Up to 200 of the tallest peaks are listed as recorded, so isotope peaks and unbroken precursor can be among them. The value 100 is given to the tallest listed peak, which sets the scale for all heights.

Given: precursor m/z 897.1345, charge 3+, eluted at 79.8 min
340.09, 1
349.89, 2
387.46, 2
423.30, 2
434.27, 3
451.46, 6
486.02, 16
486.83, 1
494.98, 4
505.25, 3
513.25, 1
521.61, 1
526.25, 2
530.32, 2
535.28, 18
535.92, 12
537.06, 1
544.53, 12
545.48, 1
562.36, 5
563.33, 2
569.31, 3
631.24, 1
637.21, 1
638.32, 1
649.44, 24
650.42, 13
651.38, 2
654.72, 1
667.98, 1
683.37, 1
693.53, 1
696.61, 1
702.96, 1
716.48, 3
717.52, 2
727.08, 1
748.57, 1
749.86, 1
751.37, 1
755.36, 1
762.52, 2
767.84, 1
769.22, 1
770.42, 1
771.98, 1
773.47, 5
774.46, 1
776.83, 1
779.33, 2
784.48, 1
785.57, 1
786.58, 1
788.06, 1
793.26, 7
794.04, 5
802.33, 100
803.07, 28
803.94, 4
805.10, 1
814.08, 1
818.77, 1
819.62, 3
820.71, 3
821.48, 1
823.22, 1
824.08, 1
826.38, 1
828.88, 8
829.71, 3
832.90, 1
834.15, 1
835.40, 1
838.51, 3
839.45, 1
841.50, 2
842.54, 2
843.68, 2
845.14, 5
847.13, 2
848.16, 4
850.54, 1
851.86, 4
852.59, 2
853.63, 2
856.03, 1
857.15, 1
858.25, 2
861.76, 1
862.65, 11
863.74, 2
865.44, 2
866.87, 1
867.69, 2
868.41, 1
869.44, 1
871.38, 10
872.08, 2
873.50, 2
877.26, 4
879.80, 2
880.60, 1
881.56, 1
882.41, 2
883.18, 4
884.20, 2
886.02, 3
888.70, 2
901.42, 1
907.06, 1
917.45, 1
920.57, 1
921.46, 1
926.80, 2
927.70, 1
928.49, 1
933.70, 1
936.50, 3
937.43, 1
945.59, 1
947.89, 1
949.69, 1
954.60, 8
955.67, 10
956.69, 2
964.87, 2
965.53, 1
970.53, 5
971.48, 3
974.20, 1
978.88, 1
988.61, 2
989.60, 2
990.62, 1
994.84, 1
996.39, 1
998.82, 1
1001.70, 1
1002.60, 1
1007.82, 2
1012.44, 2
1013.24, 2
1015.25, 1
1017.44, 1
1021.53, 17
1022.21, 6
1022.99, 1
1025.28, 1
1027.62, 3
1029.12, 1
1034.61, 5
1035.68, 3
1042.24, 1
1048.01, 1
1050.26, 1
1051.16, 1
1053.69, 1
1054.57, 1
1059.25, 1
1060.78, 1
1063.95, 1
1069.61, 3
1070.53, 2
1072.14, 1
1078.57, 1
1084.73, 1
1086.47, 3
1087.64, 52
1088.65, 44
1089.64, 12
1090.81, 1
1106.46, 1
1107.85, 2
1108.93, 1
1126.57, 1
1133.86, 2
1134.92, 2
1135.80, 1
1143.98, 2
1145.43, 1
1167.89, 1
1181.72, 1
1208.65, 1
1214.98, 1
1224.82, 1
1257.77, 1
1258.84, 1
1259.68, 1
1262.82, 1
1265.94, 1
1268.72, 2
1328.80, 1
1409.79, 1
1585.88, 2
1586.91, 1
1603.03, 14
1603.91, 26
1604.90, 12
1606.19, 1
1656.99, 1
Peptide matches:
  [TMTpro]-EAGPGGQSVPPQFVNTGLPEFTR - very strong, 99%
PTMs: a TMTpro tag on the N-terminus
Chemical formula: C114[13C]7H186N30[15N]2O37
Calculated mass: 2688.3832 Da
Error: -0.6 ppm
Bonds covered: 11 of 22
Protein's organism: Streptomyces venezuelae
Cleavage: one end was not made by the enzyme
Order not shown by the fragments: P4-G5, Q7-S8, P10-F13, N15-L18, P19-E20, F21-R23
Matched peaks:
- y(3), 423.30
- b(1), 434.27
- b(2), 505.25
- y(4)-NH3, 535.28
- b(9) 2+ or b(3)-H2O, 544.53
- b(3), 562.36
- b(3) 13C, 563.33
- y(5), 649.44
- y(5) 13C, 650.42
- b(5), 716.48
- b(5) 13C, 717.52
- b(6), 773.47
- b(6) 13C, 774.46
- y(14) 2+, 802.33
- y(15) 2+, 851.86
- b(17)-H2O 2+, 955.67
- b(8)-H2O, 970.53
- b(8), 988.61
- b(18) 2+, 1021.53
- y(9), 1034.61
- y(9) 13C, 1035.68
- b(9), 1087.64
- b(9) 13C, 1088.65
- y(10), 1133.86
- y(14)-NH3, 1585.88
- y(14)-NH3 13C, 1586.91
- y(14), 1603.03

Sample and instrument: Species of origin: Streptomyces venezuelae. Experimental condition: strain: NRRL B-65442; material: mycelium from agar colonies; time: 5 days; mixed channels: wild type and mtrA deletion, each on MYM agar and R2YE agar; genome: NZ_CP018074.1. Cleavage enzyme: trypsin. Instrument = Orbitrap Eclipse; fragmentation = CID. MS2 resolution: low (0.5 m/z tolerance).